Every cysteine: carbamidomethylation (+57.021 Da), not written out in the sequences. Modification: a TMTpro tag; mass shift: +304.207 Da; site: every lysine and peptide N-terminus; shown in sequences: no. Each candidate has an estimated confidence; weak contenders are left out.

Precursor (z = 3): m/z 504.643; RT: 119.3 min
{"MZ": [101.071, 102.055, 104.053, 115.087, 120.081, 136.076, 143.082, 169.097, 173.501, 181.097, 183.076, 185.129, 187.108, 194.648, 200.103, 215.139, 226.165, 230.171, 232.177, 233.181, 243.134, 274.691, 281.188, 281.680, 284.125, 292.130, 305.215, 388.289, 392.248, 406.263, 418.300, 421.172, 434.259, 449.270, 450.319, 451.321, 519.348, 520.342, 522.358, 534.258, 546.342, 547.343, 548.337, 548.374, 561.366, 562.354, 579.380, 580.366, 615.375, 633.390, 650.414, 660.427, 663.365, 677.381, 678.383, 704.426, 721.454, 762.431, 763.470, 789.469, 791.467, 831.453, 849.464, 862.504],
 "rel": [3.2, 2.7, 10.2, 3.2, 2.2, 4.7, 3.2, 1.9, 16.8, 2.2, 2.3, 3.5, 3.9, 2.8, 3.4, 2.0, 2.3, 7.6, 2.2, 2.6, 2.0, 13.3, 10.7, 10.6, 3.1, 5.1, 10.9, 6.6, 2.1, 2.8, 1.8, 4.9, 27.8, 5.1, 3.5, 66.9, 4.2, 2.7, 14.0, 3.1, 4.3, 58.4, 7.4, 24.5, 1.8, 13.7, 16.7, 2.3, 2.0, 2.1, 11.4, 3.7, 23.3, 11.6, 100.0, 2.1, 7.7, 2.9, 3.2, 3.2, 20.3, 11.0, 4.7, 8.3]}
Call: EIMIAAQK (confidence 99%)
PTMs: only the fixed ones | Molecular formula: C55[13C]14H120N12[15N]4O18S | Calculated monoisotopic mass: 1510.9038 Da | Cleavages seen: 7 of 7 | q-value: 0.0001 | Observed mass: 1510.907 Da | Stretches of unproven order: none
Annotation: 101.07: Imm-Q, 102.06: Imm-E, 104.05: Imm-M, 115.09: int(AA-CO), 143.08: int(AA), 185.13: int(IA), 200.10: int(AQ), 226.17: y1^2+, 281.68: y2-NH3^2+, 305.22: tag ion, 406.26: a1, 434.26: b1, 451.32: y1, 519.35: a2, 547.34: b2, 561.37: y2-H2O, 562.35: y2-NH3, 579.38: y2, 633.39: y3-NH3, 650.41: y3, 678.38: b3, 704.43: y4-NH3, 721.45: y4, 763.47: a4, 791.47: b4, 862.50: b5

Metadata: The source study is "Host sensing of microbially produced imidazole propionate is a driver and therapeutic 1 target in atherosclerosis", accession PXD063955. The sample was prepared from Mus musculus. The protein sample was treated with trypsin for digestion. Fragmentation: HCD; instrument: Orbitrap Fusion.